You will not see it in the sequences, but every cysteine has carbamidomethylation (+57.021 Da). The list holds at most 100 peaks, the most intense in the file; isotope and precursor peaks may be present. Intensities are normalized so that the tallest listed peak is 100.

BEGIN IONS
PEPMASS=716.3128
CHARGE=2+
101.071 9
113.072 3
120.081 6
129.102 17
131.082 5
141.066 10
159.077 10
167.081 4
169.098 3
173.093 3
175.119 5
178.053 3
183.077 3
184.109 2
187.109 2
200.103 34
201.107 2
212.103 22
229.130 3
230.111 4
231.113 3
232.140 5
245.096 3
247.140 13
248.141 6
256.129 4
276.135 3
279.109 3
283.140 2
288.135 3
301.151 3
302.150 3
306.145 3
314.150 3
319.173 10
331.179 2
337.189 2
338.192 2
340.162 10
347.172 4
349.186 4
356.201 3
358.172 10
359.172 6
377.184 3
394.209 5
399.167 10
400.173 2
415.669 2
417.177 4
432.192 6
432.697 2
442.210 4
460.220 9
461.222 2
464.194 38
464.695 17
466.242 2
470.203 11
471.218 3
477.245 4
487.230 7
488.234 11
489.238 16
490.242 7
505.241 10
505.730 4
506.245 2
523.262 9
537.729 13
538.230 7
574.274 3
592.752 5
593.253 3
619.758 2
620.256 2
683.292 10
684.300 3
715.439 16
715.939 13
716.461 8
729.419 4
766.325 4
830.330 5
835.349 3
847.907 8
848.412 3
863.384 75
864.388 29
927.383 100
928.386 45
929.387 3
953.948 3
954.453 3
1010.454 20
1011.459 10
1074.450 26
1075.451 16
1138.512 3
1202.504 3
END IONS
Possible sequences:
#1 GTAQFPM(ox)CGFSGR (0.99)
Modified residues: oxidation on M7 | Formula: C60H90N18O19S2 | Theoretical neutral mass: 1430.6071 Da | Bond coverage: 11 of 12 | Protein's organism: Burkholderia thailandensis | Observed mass: 1430.611 Da | Order taken from the database: G1-T2
Peak identities: 175.119 y1, 232.140 y2, 319.173 y3, 466.242 y4, 523.262 y5, 683.292 y6, 830.330 y7, 415.669 y7^2, 927.383 y8, 464.194 y8^2, 1074.450 y9, 537.729 y9^2, 1202.504 y10, 159.077 b2, 230.111 b3, 358.172 b4, 505.241 b5, 302.150 y3-17, 766.325 y7-64, 863.384 y8-64, 432.192 y8-64^2, 1010.454 y9-64, 505.730 y9-64^2, 1138.512 y10-64, 592.752 y10-18^2, 141.066 b2-18, 212.103 b3-18, 340.162 b4-18, 487.230 b5-18, 131.082 a2, 477.245 a5, 173.093 internal TA, 200.103 internal AQ, 245.096 internal PM(ox), 248.141 internal QF-28, 276.135 internal QF, 283.140 internal TAQ-18, 301.151 internal TAQ, 347.172 internal AQF, 101.071 Q immonium, 120.081 F immonium, 201.107 internal AQ 13C, 359.172 b4 13C, 432.697 y8-64^2 13C, 464.695 y8^2 13C, 506.245 b5 13C, 538.230 y9^2 13C, 593.253 y10-18^2 13C, 684.300 y6 13C, 864.388 y8-64 13C, 928.386 y8 13C, 929.387 y8 13C2, 1011.459 y9-64 13C, 1075.451 y9 13C

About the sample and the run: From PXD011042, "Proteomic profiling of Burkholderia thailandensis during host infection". The study covers Homo sapiens and Burkholderia thailandensis. The sample: extract: total lysate (input); fraction: gel band 10. Digestion was done with trypsin. Instrument = Q Exactive.